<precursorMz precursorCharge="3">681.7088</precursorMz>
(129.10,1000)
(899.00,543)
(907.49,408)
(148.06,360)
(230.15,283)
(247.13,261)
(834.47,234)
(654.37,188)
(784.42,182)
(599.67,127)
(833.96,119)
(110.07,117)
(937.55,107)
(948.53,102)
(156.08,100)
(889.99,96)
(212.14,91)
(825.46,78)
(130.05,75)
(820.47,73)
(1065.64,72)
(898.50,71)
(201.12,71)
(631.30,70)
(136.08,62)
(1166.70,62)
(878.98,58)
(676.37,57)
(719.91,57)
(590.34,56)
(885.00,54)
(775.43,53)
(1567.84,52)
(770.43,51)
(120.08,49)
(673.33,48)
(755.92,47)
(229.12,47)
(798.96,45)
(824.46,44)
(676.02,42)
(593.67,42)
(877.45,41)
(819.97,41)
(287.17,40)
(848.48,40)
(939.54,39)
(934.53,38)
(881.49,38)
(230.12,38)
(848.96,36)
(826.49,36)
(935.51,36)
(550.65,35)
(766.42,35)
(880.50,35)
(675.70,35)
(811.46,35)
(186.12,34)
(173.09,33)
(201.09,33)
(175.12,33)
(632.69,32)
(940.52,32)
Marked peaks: 148.06 is y1, 247.13 is y2, 878.98 is y17++, 907.49 is y18++, 230.15 is b2, 287.17 is b3, 940.52 is b9, 1166.70 is b11, 798.96 is b16++, 834.47 is b17++, 899.00 is b18++, 948.53 is b19++, 130.05 is y1-H2O, 229.12 is y2-H2O, 212.14 is b2-H2O, 825.46 is b17-H2O++, 889.99 is b18-H2O++, 675.70 is parent-H2O+++, 173.09 is internal TA, 186.12 is internal KG, 201.09 is internal AE
Rank 1: TKGPEIRTGLIKGSGTAEVE
Certainty: 90%
Calculated monoisotopic mass: 2042.1008 Da | Precursor mass error: +1.9 ppm | Bond coverage: 8 of 19 | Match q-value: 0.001 | Source protein: Pyruvate kinase PKM (PKM, P14618) | Position in protein: 114-133 | Organism: Homo sapiens | Order taken from the database: T1-K2, P4-G9, K12-T16

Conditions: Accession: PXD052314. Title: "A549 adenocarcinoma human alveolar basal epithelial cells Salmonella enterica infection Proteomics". Species in the dataset: Escherichia coli and Homo sapiens. Conditions of this sample: strain: A549; material: cells. No enzymatic digestion preceded the measurement of these peptides. Tandem mass spectra were obtained on Orbitrap Exploris 480 by means of HCD fragmentation.